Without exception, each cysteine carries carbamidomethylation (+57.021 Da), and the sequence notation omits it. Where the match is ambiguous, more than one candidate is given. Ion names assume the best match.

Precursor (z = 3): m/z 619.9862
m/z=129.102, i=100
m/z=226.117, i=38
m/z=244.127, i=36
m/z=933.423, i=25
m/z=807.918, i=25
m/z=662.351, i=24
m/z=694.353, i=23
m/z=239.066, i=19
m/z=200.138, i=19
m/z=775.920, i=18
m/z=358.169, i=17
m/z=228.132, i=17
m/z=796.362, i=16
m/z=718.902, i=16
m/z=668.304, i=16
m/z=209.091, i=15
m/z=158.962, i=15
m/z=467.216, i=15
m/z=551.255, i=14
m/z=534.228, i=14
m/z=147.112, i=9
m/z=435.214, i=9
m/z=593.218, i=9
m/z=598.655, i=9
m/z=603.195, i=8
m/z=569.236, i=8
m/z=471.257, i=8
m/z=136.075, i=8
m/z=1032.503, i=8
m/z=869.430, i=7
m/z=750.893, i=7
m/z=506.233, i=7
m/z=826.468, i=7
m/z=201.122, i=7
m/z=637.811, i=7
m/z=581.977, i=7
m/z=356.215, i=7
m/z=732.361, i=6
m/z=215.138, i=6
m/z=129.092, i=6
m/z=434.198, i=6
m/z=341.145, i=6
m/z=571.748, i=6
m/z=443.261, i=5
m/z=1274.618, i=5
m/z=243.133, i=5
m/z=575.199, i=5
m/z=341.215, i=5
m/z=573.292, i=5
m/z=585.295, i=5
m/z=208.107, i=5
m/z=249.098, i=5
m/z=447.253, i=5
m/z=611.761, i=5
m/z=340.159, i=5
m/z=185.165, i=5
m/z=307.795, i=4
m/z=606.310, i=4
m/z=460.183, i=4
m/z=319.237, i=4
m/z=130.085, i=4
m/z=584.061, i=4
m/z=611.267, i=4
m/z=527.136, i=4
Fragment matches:
y(1)	147.112
y(5)	569.236
y(6)	668.304
y(7)	796.362
y(8)	933.423
y(8)++	467.216
y(9)	1032.503
y(10)++	573.292
y(11)	1274.618
y(11)++	637.811
y(12)++	694.353
y(13)++	750.893
y(14)++	807.918
b(2)	244.127
b(3)	358.169
b(4)	471.257
b(7)	826.468
y(1)-H2O	129.102
y(1)-NH3	130.085
y(8)-CH4SO	869.430
y(8)-CH4SO++	435.214
y(12)-CH4SO++	662.351
y(14)-CH4SO++	775.920
b(2)-H2O	226.117
b(3)-H2O	340.159
b(3)-NH3	341.145
a(4)	443.261
parent-CH4SO+++	598.655
int(NII)	341.215
int(IIE)	356.215
Proposed sequence: DKNIIELVHQVSM(ox)GMK
P(correct): 0.50
Other candidates: DKNIIELVHQVSMGM(ox)K (0.50)
Positional isomers that this scan does not fully resolve.
Protein's organism: Homo sapiens
Precursor neutral mass: 1856.937 Da

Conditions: Taxon: Homo sapiens. In vitro ubiquitination reactions separated by SDS-PAGE; Coomassie-stained bands excised and digested in-gel with trypsin; nano-LC (RSLC) coupled to a Q Exactive mass spectrometer. Sample details: extract: in-gel trypsin digest; method: nano-LC-MS/MS, Q Exactive; fraction: gel band A5. Protease used: trypsin. Fragmentation method: HCD.